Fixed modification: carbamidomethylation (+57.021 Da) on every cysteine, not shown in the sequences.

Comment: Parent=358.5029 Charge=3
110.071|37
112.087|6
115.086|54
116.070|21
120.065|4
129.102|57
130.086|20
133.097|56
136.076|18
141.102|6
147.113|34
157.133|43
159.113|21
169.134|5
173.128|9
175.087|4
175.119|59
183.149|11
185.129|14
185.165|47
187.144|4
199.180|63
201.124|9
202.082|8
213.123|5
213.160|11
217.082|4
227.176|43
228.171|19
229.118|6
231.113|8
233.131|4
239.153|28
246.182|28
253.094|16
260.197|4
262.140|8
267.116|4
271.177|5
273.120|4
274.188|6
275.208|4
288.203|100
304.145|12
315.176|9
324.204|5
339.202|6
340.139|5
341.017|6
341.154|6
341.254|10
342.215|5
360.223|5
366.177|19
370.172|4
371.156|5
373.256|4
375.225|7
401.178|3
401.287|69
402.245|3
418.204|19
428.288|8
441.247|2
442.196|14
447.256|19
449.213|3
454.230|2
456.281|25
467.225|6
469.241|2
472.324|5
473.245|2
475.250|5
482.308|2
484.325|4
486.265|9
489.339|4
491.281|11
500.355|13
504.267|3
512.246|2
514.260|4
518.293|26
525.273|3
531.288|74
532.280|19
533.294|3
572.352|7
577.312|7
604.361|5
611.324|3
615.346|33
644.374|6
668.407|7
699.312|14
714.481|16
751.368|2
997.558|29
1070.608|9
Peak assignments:
110.07 → immonium H
129.10 → y1-H2O
130.09 → y1-NH3
147.11 → y1
253.09 → b2
262.14 → y2
366.18 → b3
375.23 → y3
449.21 → b4-CH4SO
504.27 → y4
First choice: DHLM[Oxidation]GELDK, strong, 90%
Chemical formula: C44H72N12O17S
Calculated monoisotopic mass: 1072.4859 Da
Error: +0.9 ppm
Bond coverage: 6 of 8
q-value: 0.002
Order not fixed by the main ion series: D1-H2, M4-G5

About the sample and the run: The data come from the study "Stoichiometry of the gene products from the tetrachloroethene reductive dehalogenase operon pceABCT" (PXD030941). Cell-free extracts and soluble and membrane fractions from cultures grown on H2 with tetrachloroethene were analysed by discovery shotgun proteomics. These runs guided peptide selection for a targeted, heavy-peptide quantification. Digestion: trypsin. The peptides were measured on Orbitrap Exploris 480.